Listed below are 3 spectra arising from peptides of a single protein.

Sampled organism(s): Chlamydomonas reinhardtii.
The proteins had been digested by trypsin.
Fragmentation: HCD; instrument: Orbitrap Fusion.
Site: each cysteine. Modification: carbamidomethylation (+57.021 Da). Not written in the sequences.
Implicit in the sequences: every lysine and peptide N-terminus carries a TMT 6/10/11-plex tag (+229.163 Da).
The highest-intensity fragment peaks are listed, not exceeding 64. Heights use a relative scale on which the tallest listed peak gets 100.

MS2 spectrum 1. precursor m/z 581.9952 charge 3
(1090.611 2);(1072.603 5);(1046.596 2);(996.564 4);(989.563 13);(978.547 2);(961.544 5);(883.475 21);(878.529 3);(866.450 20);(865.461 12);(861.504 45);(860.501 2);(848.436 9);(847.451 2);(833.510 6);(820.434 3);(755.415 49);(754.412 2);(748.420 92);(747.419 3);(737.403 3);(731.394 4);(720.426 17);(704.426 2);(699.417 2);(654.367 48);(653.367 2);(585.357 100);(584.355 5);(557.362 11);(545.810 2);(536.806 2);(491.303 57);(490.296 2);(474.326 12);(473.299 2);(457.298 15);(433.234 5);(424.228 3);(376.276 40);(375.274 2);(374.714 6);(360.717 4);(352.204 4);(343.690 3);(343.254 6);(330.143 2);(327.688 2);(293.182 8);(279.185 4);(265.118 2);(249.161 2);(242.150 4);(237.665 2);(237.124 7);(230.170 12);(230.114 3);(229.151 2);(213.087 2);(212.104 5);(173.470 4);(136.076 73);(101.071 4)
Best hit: LNQYLQTYDK (confidence 0.99)
What each peak is: 101.071 (imm(Q)); 136.076 (imm(Y)); 212.104 (QT-H2O internal); 230.114 (QT internal); 230.170 (tag ion); 237.124 (TY-CO internal); 242.150 (LQ internal); 265.118 (TY internal); 327.688 (y3++); 343.254 (b1); 376.276 (y1); 433.234 (y5-H2O++); 457.298 (b2); 491.303 (y2); 557.362 (a3); 585.357 (b3); 654.367 (y3); 720.426 (a4); 731.394 (b4-NH3); 737.403 (y4-H2O); 748.420 (b4); 755.415 (y4); 833.510 (a5); 861.504 (b5); 865.461 (y5-H2O); 866.450 (y5-NH3); 883.475 (y5); 978.547 (y6-H2O); 989.563 (b6); 996.564 (y6); 1072.603 (b7-H2O); 1090.611 (b7)

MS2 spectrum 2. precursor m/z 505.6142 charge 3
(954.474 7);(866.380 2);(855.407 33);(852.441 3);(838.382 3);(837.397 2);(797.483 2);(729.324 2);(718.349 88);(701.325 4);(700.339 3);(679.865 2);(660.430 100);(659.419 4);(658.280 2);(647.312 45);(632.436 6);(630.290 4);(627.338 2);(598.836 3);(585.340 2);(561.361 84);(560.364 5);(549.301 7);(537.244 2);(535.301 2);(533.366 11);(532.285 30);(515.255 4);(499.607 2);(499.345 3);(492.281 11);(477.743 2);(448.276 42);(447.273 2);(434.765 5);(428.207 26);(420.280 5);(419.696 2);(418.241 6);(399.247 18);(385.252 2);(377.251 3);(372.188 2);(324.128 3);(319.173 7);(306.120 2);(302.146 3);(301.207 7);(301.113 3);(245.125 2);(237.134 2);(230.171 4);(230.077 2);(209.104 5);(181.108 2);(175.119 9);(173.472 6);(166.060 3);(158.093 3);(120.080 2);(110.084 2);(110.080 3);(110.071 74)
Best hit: AFIVHADNVGSR (confidence 0.99)
What each peak is: 110.071 (imm(H)); 120.080 (imm(F)); 158.093 (y1-NH3); 175.119 (y1); 181.108 (HA-CO internal); 209.104 (HA internal); 230.077 (DN internal); 230.171 (tag ion); 237.134 (VH internal); 245.125 (y2-NH3); 301.113 (ADN internal); 301.207 (b1); 302.146 (y3-NH3); 319.173 (y3); 324.128 (HAD internal); 399.247 (b5++); 418.241 (y4); 419.696 (y8-NH3++); 420.280 (a2); 428.207 (y8++); 434.765 (b6++); 448.276 (b2); 477.743 (y9++); 492.281 (b7++); 499.607 (parent-H2O+++); 515.255 (y5-NH3); 532.285 (y5); 533.366 (a3); 549.301 (b8++); 561.361 (b3); 598.836 (b9++); 630.290 (y6-NH3); 632.436 (a4); 647.312 (y6); 660.430 (b4); 700.339 (y7-H2O); 701.325 (y7-NH3); 718.349 (y7); 797.483 (b5); 837.397 (y8-H2O); 838.382 (y8-NH3); 855.407 (y8); 954.474 (y9)

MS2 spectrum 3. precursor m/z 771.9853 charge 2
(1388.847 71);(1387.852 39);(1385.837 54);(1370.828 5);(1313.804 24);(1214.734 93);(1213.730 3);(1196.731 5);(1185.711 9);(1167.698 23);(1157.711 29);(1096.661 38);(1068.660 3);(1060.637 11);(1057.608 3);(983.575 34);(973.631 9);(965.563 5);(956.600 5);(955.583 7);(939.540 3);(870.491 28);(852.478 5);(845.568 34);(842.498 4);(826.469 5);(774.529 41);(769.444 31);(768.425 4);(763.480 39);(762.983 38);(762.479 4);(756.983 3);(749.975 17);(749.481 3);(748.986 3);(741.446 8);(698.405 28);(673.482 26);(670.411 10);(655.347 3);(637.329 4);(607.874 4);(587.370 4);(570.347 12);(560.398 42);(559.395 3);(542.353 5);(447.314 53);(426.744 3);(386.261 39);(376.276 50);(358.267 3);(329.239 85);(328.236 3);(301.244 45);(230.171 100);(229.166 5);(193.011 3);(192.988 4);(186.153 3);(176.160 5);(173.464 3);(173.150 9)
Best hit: VGPSQATLLAK (confidence 0.99)
What each peak is: 230.171 (tag ion); 301.244 (a1); 329.239 (b1); 358.267 (a2); 376.276 (y1); 386.261 (b2); 447.314 (y2); 542.353 (a4); 560.398 (y3); 570.347 (b4); 607.874 (y10++); 670.411 (a5); 673.482 (y4); 698.405 (b5); 741.446 (a6); 762.983 (parent-H2O++); 763.480 (parent-NH3++); 769.444 (b6); 774.529 (y5); 842.498 (a7); 845.568 (y6); 852.478 (b7-H2O); 870.491 (b7); 955.583 (a8); 956.600 (y7-NH3); 965.563 (b8-H2O); 973.631 (y7); 983.575 (b8); 1068.660 (a9); 1096.661 (b9); 1157.711 (y9); 1167.698 (b10); 1196.731 (y10-H2O); 1214.734 (y10)

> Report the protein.
60S acidic ribosomal protein P0 (CHLRE_12g520500v5, A8J5Z0).

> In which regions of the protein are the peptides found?
LNQYLQTYDK (18-27), AFIVHADNVGSR (28-39), VGPSQATLLAK (175-185).

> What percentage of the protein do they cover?
The coverage comes to 33 of 320 residues, or 10%.